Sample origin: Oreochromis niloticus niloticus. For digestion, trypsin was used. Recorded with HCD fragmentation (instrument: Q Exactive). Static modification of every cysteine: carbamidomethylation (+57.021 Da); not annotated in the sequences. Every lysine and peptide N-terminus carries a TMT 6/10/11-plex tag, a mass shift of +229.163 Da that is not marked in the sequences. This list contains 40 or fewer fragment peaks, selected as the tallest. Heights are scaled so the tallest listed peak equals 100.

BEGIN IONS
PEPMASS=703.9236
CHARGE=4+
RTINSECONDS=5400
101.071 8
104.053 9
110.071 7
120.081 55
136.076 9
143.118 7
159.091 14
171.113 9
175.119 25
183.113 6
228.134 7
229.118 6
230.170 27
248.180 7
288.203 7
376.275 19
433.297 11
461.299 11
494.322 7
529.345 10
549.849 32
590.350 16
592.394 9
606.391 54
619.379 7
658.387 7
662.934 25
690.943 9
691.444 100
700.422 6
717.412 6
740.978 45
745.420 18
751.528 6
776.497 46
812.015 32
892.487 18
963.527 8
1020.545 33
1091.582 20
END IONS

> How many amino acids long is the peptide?
23 residues in total.

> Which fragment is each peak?
- y1 +R, 175.119
- y2 +I, 288.203
- y4 +QI, 529.345
- y5 +E, 658.387
- y6 +S, 745.420
- y7 +F, 892.487
- y8 +A, 963.527
- y9 +G, 1020.545
- y10 +A, 1091.582
- b6^2, 549.849
- b7^2 +I, 606.391
- b8^2 +I, 662.934
- b9^2 +G, 691.444
- b10^2 +V, 740.978
- b11^2 +A, 776.497
- b12^2 +A, 812.015
- internal IG-CO, 143.118
- internal IG, 171.113
- internal GVA, 228.134
- Imm-Q, 101.071
- Imm-F, 120.081
- intact tag, 230.170

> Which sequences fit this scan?
ELKPTAIIGVAAVAGAFSEQIIR 99%

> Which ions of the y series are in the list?
y1, y2, y4, y5, y6, y7, y8, y9 and y10.

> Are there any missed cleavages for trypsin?
Zero missed sites.